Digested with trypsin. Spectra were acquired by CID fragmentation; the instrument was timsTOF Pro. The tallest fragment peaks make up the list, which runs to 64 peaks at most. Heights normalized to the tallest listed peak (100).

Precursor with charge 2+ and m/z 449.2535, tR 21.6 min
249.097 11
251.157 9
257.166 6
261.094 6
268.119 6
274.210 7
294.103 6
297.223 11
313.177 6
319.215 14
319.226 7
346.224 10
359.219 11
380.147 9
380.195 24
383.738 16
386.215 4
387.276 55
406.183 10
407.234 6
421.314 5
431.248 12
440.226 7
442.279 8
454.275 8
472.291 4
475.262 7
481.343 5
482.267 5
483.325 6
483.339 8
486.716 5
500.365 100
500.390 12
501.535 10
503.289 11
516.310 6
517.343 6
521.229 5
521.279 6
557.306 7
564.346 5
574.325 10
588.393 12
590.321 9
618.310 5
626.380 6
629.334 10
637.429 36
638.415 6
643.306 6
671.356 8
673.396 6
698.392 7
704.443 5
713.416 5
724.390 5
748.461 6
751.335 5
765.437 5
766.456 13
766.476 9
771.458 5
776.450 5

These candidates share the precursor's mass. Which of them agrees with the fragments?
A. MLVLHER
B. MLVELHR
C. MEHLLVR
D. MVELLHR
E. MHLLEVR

Answer: C
Totals of matched b and y ions: 2 for A, 2 for B, 5 for C, 2 for D and 3 for E.

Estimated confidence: highly likely
Peak annotations:
387.28 y3+
500.37 y4+
637.43 y5+
319.22 y5++
766.48 y6+
383.74 y6++
261.09 b2+
257.17 y2-NH3+
483.34 y4-NH3+
748.46 y6-H2O+
380.15 b3-H2O+
380.20 int. EHL